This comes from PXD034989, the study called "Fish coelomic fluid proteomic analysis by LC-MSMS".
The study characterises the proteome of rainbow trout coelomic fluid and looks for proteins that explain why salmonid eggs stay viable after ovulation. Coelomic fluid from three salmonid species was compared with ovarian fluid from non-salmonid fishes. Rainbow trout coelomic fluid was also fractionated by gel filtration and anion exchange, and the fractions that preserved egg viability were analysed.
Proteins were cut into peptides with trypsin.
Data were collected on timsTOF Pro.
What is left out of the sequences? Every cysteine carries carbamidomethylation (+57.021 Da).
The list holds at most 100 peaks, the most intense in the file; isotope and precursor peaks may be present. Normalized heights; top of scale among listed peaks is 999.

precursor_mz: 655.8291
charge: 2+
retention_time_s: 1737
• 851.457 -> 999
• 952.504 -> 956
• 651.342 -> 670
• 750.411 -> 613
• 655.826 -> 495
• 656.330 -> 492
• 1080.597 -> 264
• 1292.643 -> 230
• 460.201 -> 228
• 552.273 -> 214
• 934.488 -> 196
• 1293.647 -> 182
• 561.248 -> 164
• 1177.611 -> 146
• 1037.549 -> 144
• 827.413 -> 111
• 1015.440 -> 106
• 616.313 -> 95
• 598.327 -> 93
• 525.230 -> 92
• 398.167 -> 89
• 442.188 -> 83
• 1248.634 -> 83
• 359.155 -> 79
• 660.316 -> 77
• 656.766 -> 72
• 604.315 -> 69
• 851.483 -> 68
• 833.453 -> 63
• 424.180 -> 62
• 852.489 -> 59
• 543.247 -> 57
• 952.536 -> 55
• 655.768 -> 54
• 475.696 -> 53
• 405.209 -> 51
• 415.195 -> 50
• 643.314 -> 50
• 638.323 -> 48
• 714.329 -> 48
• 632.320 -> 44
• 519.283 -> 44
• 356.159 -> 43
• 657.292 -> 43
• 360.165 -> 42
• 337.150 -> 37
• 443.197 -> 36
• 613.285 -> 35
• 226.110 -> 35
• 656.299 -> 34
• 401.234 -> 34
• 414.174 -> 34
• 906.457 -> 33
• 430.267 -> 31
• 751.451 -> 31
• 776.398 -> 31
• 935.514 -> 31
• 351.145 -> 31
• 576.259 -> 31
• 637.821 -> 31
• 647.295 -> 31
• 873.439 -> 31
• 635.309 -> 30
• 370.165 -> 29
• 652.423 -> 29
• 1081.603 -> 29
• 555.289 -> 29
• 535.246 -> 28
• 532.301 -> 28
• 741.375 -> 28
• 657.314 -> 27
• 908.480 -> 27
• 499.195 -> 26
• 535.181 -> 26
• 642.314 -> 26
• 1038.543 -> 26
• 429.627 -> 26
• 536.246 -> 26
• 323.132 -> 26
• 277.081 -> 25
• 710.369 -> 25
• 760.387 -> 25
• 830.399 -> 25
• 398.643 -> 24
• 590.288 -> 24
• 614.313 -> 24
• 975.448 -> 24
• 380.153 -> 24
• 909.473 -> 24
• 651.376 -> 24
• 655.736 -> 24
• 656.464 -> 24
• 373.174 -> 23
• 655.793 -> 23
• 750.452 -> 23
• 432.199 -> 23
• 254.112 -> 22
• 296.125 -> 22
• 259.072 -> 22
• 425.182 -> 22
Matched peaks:
* 359.155 = b3
* 401.234 = internal TTVV
* 405.209 = y3
* 430.267 = internal KTTV
* 442.188 = b4-H2O
* 460.201 = b4
* 535.246 = y4-NH3
* 552.273 = y4
* 561.248 = b5
* 632.320 = a6
* 651.342 = y5
* 655.826 = precursor^2
* 656.330 = precursor^2 13C
* 660.316 = b6
* 741.375 = b7-H2O
* 750.411 = y6
* 833.453 = y7-H2O
* 851.457 = y7
* 906.457 = b8
* 934.488 = y8-H2O
* 952.504 = y8
* 1080.597 = y9
* 1081.603 = y9 13C
* 1177.611 = y10-H2O
Peptide candidates:
#1 DDKTTVVFTER	confident, 99%
Modifications: none
Calculated mass: 1309.6514 Da
Backbone bonds with an ion: 7 of 10
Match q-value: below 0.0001
Source protein: Saxitoxin and tetrodotoxin-binding protein 1-like (LOC116064680, A0A8C9ZCQ8)
Observed mass: 1309.644 Da
Residues whose order the peaks leave open: T9-R11